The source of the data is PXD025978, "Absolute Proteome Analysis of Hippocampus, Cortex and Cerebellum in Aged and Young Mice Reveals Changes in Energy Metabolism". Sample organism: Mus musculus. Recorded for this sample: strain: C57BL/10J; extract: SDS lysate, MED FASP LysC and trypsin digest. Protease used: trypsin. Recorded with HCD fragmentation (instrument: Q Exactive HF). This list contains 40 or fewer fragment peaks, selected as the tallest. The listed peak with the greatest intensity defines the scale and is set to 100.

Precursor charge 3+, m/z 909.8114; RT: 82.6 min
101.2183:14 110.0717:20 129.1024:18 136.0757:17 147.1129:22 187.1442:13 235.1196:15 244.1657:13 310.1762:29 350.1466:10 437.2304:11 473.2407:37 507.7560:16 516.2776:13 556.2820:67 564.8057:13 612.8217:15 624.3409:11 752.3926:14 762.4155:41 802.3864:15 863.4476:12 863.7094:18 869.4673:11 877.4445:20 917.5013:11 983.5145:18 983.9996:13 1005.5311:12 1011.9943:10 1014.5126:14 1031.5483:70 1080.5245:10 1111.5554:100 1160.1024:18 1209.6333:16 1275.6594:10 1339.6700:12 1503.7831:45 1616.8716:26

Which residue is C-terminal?
K, that is, lysine.

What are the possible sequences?
TISRIGSTTNPFLDIPHDPNAAVYK
Estimated confidence: 99%
Competing matches: none

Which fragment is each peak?
147.1129: y1 | 310.1762: y2 | 762.4155: y7 | 877.4445: y8 | 1014.5126: y9 | 507.7560: y9^2 | 1111.5554: y10 | 556.2820: y10^2 | 612.8217: y11^2 | 1339.6700: y12 | 917.5013: b9 | 1031.5483: b10 | 516.2776: b10^2 | 564.8057: b11^2 | 1275.6594: b12 | 1503.7831: b14 | 752.3926: b14^2 | 1616.8716: b15 | 983.5145: b18^2 | 1160.1024: b22^2 | 1209.6333: b23^2 | 129.1024: y1-H2O | 187.1442: a2 | 235.1196: PH internal | 350.1466: PHD internal | 473.2407: PFLD internal | 110.0717: imm. H | 136.0757: imm. Y

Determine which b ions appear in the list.
b9, b10, b11, b12, b14, b15, b18, b22 and b23.

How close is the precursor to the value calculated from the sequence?
A theoretical m/z of 909.8082 puts the error at +3.5 ppm.

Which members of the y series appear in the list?
y1, y2, y7, y8, y9, y10, y11 and y12.

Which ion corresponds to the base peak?
The signal at m/z 1111.5554 corresponds to y10, namely the last 10 residues (PHDPNAAVYK), charge 1+.